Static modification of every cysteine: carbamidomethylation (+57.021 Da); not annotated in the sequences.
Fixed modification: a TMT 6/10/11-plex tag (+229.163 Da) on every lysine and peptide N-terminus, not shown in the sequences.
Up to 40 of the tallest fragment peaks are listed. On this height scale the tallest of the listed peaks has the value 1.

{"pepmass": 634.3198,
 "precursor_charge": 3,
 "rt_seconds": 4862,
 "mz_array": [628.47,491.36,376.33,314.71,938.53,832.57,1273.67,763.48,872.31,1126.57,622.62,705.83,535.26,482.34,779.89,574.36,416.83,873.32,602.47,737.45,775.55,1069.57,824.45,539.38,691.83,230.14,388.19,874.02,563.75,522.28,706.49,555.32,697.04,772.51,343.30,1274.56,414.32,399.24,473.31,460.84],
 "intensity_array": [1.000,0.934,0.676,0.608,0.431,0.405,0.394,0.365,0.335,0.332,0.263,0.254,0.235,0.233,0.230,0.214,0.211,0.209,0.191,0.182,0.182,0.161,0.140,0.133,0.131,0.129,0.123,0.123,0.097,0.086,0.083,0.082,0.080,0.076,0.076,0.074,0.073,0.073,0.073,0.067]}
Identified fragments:
y1 +K 376.33
y2 +D 491.36
y3 +H 628.47
y3²⁺ 314.71
y4 +F 775.55
y4²⁺ 388.19
y5 +G 832.57
y5²⁺ 416.83
y6²⁺ +M 482.34
y7²⁺ +N 539.38
y11²⁺ 779.89
b1 +I 343.30
b2 +A 414.32
b3 +C 574.36
b4 +Y 737.45
b5 +S 824.45
b6 +N 938.53
b7 +M 1069.57
b7²⁺ 535.26
b8 +G 1126.57
b8²⁺ 563.75
b9 +F 1273.67
b10²⁺ +H 705.83
b11²⁺ +D 763.48
b6-H2O²⁺ 460.84
b10-H2O²⁺ 697.04
b9 13C 1274.56
Best candidate: IACYSNMGFHDK
Confidence: very strong, 99%
PTMs: only the fixed ones | Formula: C78[13C]8H131N19[15N]2O23S2 | Mass error: -0.1 ppm | Share of listed intensity explained: 81% | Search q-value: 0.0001 | Source protein: Zinc finger CCCH domain-containing protein 7A (ZC3H7A, Q8IWR0) | Stretches of unproven order: none

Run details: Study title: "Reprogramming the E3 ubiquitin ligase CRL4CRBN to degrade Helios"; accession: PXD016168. Sample origin: Homo sapiens. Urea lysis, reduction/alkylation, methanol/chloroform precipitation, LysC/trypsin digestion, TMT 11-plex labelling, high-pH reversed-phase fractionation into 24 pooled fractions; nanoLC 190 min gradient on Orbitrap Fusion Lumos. Sample conditions: run type: fraction series; strain: Jurkat; material: cells; health: T-cell acute lymphoblastic leukemia cell line; time: 4 hours; tmt channels: vehicle (DMSO) x3, ALV1 1 µM, ALV2 1 µM; fraction: 14. Peptides were produced with trypsin as the protease. Spectra were acquired by CID fragmentation; the instrument was Orbitrap Fusion Lumos. MS2 resolution: low (0.5 m/z tolerance).